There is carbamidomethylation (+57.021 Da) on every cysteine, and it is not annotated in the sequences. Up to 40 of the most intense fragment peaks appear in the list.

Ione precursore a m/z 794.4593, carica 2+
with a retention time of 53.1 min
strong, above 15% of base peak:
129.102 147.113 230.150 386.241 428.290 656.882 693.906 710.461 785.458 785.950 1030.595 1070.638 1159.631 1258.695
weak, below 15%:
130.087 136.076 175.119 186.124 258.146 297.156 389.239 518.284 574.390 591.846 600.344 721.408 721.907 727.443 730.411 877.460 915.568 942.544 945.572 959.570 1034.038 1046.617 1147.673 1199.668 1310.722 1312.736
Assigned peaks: 147.113 y1, 389.239 y3, 518.284 y4, 727.443 b7, 942.544 b10, 1070.638 b11, 1199.668 b12, 600.344 b12²⁺, 1312.736 b13, 656.882 b13²⁺, 721.408 b14²⁺, 129.102 y1-H2O, 130.087 y1-NH3, 258.146 y2-H2O, 785.458 parent-H2O²⁺, 785.950 parent-NH3²⁺, 721.907 b14²⁺ iso1
Best match: RLGISLSGTGKELEK [90%]
Modified residues: none
Molecular formula: C68H122N20O23
Theoretical neutral mass: 1586.8992 Da
Matched intensity: 50%
Bonds covered: 6 of 14
Looks chimeric with: VTKVEDDALILSKR (2+, m/z 793.96): 175.119 y1, 428.290 b4, 915.568 y8, 1030.595 y9, 1159.631 y10, 1258.695 y11

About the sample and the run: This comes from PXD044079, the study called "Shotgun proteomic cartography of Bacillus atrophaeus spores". The sample material stems from Bacillus atrophaeus ATCC 9372. Sample details: strain: ATCC 9372; material: spores; extract: SDS-PAGE single band, trypsin digest. The proteins were cleaved with trypsin. The instrument used was Q Exactive HF.